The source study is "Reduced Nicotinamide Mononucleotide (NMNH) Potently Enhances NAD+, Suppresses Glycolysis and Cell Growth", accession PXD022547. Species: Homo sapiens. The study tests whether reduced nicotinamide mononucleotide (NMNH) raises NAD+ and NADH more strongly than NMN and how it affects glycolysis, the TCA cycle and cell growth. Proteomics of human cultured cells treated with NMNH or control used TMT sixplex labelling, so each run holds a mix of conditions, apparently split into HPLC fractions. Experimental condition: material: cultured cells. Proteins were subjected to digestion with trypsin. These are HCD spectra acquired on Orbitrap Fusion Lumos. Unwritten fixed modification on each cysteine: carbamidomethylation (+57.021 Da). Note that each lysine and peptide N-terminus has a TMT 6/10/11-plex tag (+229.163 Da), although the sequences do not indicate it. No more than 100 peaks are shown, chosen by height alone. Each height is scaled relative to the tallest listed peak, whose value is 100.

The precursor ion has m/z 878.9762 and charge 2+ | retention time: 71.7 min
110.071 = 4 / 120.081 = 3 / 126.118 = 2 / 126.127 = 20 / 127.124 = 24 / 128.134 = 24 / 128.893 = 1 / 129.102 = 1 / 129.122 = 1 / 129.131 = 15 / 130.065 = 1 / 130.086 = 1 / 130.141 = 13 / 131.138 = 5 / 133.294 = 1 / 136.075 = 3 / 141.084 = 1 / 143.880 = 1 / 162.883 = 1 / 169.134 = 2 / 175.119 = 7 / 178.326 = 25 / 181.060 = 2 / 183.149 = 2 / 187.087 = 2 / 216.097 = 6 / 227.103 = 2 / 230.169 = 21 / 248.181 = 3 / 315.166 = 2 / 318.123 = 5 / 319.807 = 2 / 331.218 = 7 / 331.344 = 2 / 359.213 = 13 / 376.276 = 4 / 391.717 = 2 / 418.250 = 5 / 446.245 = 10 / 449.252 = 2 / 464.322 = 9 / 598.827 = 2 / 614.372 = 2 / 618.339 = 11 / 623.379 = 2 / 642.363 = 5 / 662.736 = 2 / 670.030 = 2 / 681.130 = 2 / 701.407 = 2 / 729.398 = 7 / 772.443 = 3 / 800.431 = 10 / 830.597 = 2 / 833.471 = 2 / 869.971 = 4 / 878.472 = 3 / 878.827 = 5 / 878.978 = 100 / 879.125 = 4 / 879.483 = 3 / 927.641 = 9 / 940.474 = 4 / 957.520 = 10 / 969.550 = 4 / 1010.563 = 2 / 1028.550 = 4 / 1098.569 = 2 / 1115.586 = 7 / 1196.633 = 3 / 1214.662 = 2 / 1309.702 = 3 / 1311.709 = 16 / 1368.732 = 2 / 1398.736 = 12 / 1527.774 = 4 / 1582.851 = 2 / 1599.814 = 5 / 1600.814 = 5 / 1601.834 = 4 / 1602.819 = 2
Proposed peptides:
- ESPVSAPLEGLICR | 99%
Modifications: only the fixed ones
Elemental formula: C73[13C]4H130N19[15N]O24S
Theoretical neutral mass: 1755.9392 Da
Bond coverage: 11 of 13
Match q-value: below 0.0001
Precursor neutral mass: 1755.938 Da
Order not fixed by the main ion series: P7-L8, I12-C13
Fragment assignments:
m/z 878.978: precursor++
m/z 128.134: reporter ion
m/z 127.124: reporter ion
m/z 230.169: tag ion
m/z 126.127: reporter ion
m/z 1311.709: y12
m/z 129.131: reporter ion
m/z 130.141: reporter ion
m/z 359.213: b1
m/z 1398.736: y13
m/z 618.339: y5
m/z 957.520: y8
m/z 446.245: b2
m/z 800.431: b6
m/z 1115.586: y10
m/z 331.218: a1
m/z 729.398: b5
m/z 175.119: y1
m/z 318.123: y2-NH3
m/z 418.250: a2
m/z 131.138: reporter ion
m/z 642.363: b4
m/z 869.971: precursor-H2O++
m/z 1028.550: y9
m/z 940.474: y8-NH3
m/z 772.443: a6
m/z 879.483: precursor++ iso1
m/z 1309.702: b11
m/z 1196.633: b10
m/z 1214.662: y11
m/z 1010.563: b8
m/z 614.372: a4
m/z 701.407: a5
m/z 623.379: internal-PLEGLI
m/z 126.118: reporter ion
m/z 1582.851: b13
m/z 1098.569: y10-NH3
m/z 598.827: y11-H2O++